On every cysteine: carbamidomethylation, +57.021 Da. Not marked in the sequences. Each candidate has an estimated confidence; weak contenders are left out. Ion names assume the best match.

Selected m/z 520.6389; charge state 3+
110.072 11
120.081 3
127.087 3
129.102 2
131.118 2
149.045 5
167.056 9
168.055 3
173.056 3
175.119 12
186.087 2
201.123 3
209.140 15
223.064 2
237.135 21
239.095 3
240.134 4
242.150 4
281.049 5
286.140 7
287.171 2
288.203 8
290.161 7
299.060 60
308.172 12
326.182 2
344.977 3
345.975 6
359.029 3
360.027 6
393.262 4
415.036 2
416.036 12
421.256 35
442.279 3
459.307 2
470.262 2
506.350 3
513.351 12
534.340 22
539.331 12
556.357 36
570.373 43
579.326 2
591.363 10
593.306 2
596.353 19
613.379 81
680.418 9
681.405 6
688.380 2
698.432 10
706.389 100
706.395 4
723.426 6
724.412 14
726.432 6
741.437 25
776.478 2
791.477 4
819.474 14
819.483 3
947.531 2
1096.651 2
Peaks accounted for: y1 = 175.119, y2 = 288.203, y3 = 459.307, y4 = 556.357, y5 = 613.379, y6 = 741.437, b2 = 237.135, b3 = 308.172, b4 = 421.256, b5 = 534.340, b6 = 591.363, b7 = 706.389, b8 = 819.474, b9 = 947.531, y3-NH3 = 442.279, y4-NH3 = 539.331, y5-NH3 = 596.353, y6-NH3 = 724.412, b3-H2O = 290.161, b7-H2O = 688.380, a2 = 209.140, a4 = 393.262, a8 = 791.477, int. GD = 173.056, int. QG = 186.087, int. LQ = 242.150, int. LGD = 286.140, int. GPK[Carbamyl] = 326.182, immonium H = 110.072
Best match: HVAILGDLQGPK[Carbamyl]IR
Confidence in the match: 0.90
Precursor error: +0.3 ppm; Cleavages seen: 12 of 13; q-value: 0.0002; Precursor neutral mass: 1558.895 Da

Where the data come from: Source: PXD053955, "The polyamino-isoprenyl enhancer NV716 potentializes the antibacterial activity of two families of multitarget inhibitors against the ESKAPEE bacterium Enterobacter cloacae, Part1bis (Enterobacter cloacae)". Sampled organism(s): Enterobacter cloacae. The sample: strain: ATCC 23355; material: cell lysate; extract: streptavidin enrichment of click-labelled proteins. enzyme=trypsin. Run on Q Exactive Plus. Fragments with a clear isotope pattern were recalculated as singly charged ions.